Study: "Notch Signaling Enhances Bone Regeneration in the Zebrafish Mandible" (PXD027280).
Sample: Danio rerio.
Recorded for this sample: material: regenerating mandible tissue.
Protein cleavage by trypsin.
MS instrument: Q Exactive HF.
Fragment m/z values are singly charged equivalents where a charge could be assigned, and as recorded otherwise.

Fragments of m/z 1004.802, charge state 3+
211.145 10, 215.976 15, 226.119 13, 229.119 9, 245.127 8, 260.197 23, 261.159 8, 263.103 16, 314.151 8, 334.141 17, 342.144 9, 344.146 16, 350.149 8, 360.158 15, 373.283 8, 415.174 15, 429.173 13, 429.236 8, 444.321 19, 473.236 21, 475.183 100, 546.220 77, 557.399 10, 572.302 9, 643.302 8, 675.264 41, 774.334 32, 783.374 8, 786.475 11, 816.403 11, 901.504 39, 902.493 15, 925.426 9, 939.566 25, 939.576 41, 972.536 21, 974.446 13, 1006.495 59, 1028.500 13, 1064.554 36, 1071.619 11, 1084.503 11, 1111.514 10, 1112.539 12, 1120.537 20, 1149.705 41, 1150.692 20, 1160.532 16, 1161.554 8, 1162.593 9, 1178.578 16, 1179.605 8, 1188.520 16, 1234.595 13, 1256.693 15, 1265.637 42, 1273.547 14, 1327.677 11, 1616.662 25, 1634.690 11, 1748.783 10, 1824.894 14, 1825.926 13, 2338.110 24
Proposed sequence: [Gln->pyro-Glu]-QTFDAEVYNHPDFSISNYDNDIALIK (confidence 99%)
PTMs: cyclisation to pyroglutamate on the N-terminus
Formula: C136H194N32O46
Monoisotopic mass: 3011.3825 Da
Intensity explained: 50%
Bonds covered: 15 of 25
Protein: Complement factor D (adipsin) (cfd, Q6DBS8)
Species: Danio rerio
Observed mass: 3011.384 Da
Order not shown by the fragments: Q1-F3, Y8-H10, P11-S14, S16-N17, N20-D21, I25-K26
Marked peaks: int(EV) 229.119 | y2 260.197 | int(FD) 263.103 | int(FDA) 334.141 | b3-H2O 342.144 | int(HPD) 350.149 | b3 360.158 | y3 373.283 | int(YNH) 415.174 | y4 444.321 | b4 475.183 | b5 546.220 | y5 557.399 | b6 675.264 | b7 774.334 | y7 786.475 | y8 901.504 | y9 1064.554 | y19-NH3(2+) 1111.514 | y11 1265.637 | b14-H2O 1616.662 | b14 1634.690 | y16 1824.894 | y20 2338.110